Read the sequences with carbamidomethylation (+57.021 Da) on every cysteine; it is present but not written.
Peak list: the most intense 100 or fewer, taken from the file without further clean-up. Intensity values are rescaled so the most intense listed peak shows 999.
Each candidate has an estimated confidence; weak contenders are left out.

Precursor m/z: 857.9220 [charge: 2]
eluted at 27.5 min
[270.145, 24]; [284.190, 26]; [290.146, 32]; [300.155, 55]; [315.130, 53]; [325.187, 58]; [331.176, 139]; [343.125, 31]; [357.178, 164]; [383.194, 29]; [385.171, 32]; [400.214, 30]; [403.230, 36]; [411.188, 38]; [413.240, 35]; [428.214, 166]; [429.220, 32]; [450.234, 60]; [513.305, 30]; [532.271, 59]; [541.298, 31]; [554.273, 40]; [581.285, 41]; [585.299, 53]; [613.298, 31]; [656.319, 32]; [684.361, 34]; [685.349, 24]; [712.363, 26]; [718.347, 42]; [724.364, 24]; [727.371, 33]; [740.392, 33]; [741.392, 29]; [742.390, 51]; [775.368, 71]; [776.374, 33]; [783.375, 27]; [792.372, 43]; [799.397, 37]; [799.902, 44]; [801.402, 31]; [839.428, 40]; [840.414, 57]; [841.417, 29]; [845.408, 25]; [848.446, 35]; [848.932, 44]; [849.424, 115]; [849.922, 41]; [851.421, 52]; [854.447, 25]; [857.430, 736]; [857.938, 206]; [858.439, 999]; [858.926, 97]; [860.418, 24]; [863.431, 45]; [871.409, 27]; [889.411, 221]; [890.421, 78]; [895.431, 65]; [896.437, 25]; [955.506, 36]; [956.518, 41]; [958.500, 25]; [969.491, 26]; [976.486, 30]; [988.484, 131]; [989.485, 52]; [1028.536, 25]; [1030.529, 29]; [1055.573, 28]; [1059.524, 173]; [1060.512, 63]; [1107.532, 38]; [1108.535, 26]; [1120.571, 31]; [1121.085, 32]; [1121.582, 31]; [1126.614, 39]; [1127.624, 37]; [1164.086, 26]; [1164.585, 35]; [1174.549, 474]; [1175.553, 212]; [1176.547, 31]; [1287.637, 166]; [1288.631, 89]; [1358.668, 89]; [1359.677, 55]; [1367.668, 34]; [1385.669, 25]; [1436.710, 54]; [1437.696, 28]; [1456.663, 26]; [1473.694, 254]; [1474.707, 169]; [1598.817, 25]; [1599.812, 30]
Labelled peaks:
* 290.146 = y2 +DR
* 403.230 = y3 +L
* 532.271 = y4 +E
* 718.347 = y5 +W
* 775.368 = y6 +G
* 889.411 = y7 +N
* 988.484 = y8 +V
* 1059.524 = y9 +A
* 1174.549 = y10 +D
* 1287.637 = y11 +I
* 1358.668 = y12 +A
* 1473.694 = y13 +D
* 357.178 = b3 +LQD
* 428.214 = b4 +A
* 541.298 = b5 +I
* 656.319 = b6 +D
* 727.371 = b7 +A
* 871.409 = y7-H2O
* 1456.663 = y13-NH3
* 792.372 = y14-H2O²⁺
* 411.188 = b4-NH3
* 513.305 = a5
* 848.932 = prec-H2O²⁺
* 849.424 = prec-NH3²⁺
* 300.155 = internal-DAI
* 315.130 = internal-QDA
* 429.220 = b4 isotope
* 776.374 = y6 isotope
* 849.922 = prec-NH3²⁺ isotope
* 890.421 = y7 isotope
* 989.485 = y8 isotope
* 1175.553 = y10 isotope
* 1176.547 = y10 2nd isotope
* 1288.631 = y11 isotope
* 1359.677 = y12 isotope
* 1474.707 = y13 isotope
Interpretation: LQDAIDAVNGWELDR
ID confidence: confident, 99%
Other contenders: none close
PTMs: none | Matched intensity: 44% | Bond coverage: 12 of 14

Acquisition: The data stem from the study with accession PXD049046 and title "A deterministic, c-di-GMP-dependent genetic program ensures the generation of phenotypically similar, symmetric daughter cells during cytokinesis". The material is from Myxococcus xanthus. Experimental condition: material: cells; treatment: biotin 100 µM and cephalexin 35 µg/ml; time: 4 h; medium: 1% CTT liquid medium; extract: streptavidin enrichment of biotinylated proteins, on-bead tryptic digest. Protease: trypsin. Spectra were recorded on Orbitrap Exploris 480 using HCD fragmentation.